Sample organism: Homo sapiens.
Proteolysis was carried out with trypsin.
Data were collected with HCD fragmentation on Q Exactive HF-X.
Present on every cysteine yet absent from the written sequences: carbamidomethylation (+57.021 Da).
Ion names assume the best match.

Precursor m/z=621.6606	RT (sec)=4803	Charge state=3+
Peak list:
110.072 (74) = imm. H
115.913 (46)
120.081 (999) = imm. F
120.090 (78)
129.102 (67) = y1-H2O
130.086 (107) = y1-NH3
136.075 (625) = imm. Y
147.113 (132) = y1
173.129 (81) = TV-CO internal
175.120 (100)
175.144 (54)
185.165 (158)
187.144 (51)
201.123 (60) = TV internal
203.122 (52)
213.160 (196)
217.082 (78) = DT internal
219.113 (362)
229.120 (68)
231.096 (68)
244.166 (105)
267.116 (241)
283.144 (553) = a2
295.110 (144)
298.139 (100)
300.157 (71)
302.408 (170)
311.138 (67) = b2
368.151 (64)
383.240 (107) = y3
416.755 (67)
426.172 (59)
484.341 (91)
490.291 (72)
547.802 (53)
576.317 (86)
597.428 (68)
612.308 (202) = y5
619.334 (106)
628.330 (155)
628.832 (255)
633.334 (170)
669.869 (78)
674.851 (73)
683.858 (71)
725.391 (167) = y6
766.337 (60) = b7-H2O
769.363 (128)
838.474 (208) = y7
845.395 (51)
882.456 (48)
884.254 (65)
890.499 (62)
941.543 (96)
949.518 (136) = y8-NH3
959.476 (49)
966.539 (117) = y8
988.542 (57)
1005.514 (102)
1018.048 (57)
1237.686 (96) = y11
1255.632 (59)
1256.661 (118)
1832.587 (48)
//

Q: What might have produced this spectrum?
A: FYDTVGTIQLINDHVK [0.98]